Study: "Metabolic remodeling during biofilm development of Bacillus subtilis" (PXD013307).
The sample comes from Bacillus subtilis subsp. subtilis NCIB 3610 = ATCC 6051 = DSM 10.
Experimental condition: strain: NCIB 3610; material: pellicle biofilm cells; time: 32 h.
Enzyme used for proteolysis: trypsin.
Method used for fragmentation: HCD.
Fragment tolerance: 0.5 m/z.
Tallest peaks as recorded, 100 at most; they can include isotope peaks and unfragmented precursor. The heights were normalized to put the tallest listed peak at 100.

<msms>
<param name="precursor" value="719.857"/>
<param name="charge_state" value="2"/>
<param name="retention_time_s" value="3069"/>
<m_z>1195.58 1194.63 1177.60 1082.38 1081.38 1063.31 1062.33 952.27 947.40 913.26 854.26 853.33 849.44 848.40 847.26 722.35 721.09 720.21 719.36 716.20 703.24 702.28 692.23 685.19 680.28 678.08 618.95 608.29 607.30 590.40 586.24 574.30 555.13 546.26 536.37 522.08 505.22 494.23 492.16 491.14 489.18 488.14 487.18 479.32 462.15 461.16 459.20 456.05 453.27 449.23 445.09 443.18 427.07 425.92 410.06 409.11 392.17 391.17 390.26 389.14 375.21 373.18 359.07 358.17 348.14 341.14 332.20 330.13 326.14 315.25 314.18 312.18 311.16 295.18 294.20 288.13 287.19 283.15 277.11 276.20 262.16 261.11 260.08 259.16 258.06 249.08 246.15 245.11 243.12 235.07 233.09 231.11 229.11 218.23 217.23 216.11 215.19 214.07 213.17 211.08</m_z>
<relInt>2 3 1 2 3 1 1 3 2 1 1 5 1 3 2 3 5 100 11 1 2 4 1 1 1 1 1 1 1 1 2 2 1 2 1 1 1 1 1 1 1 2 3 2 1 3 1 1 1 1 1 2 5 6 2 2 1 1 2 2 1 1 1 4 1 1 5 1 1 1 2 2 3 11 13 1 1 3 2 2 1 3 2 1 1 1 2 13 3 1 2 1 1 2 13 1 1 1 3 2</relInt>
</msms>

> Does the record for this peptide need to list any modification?
No, none to report.

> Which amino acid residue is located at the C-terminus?
Lysine (K).

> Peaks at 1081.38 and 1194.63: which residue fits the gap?
The interval measures 113.25 and matches leucine or isoleucine (L/I), residue mass 113.08.

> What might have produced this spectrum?
PFLEVMNEFNAK (prob. 0.99)

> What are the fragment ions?
a_2 at 217.23 | b_2 at 245.11 | y_7 at 853.33 | y_3 at 332.20 | b_3 at 358.17 | y_10 at 1194.63 | b_4 at 487.18 | y_6 at 722.35 | y_8 at 952.27 | y_9 at 1081.38 | y_4 at 479.32 | y_10 isotope at 1195.58 | y_3-18 at 314.18 | y_9 isotope at 1082.38 | b_5 at 586.24 | y_7 isotope at 854.26 | y_5 at 608.29 | b_3 isotope at 359.07 | y_10-17 at 1177.60 | a_4 at 459.20 | b_3-17 at 341.14 | a_3 at 330.13

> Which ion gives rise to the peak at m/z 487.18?
The signal at m/z 487.18 is annotated b_4: the first 4 residues (PFLE), charge 1+.

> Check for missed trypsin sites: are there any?
Zero.

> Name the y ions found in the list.
y3, y4, y5, y6, y7, y8, y9 and y10.

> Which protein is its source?
Peptidyl-tRNA hydrolase (pth, P37470), residues 176 to 187.